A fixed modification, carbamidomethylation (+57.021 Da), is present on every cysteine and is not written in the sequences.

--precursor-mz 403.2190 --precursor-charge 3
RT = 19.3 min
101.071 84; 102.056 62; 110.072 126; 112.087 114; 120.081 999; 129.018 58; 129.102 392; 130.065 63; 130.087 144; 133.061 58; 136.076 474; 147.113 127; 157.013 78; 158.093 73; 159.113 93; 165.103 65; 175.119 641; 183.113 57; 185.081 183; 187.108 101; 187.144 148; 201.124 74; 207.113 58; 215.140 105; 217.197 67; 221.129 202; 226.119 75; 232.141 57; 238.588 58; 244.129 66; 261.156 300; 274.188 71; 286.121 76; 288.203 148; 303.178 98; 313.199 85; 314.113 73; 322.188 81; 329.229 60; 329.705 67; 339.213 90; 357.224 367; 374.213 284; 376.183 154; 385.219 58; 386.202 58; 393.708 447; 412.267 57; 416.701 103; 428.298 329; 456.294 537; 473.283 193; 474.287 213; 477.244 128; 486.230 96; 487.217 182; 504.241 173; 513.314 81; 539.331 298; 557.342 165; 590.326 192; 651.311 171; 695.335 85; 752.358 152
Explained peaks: 147.113 y1 +K; 261.156 y2 +N; 376.183 y3 +D; 504.241 y4 +Q; 651.311 y5 +F; 752.358 y6 +T; 357.224 b3 +RVT; 456.294 b4 +V; 557.342 b5 +T; 129.102 y1-H2O; 130.087 y1-NH3; 244.129 y2-NH3; 486.230 y4-H2O; 487.217 y4-NH3; 120.081 b2-NH3++; 339.213 b3-H2O; 539.331 b5-H2O; 329.229 a3; 428.298 a4; 101.071 imm Q; 112.087 imm R-NH3
Potential peptides:
1. RVTVTFQDNK	0.99
Modified residues: none
Molecular formula: C52H86N16O17
Calculated mass: 1206.6357 Da
Precursor error: -0.4 ppm
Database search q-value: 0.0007
From protein: Uncharacterized protein Rv2091c (Rv2091c, P9WLJ5)
Position in protein: 226-235
Taxon: Mycobacterium tuberculosis
Observed mass: 1206.635 Da

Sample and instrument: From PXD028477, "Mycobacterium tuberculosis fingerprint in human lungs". The study covers Homo sapiens and Mycobacterium tuberculosis H37Rv. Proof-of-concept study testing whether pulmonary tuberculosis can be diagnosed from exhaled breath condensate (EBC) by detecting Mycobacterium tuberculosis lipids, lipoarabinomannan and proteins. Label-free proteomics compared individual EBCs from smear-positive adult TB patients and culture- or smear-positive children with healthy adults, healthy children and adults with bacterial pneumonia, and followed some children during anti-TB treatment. Recorded for this sample: material: exhaled breath condensate; extract: total protein, trypsin digest. The sample was digested using trypsin. MS used: Q Exactive HF-X.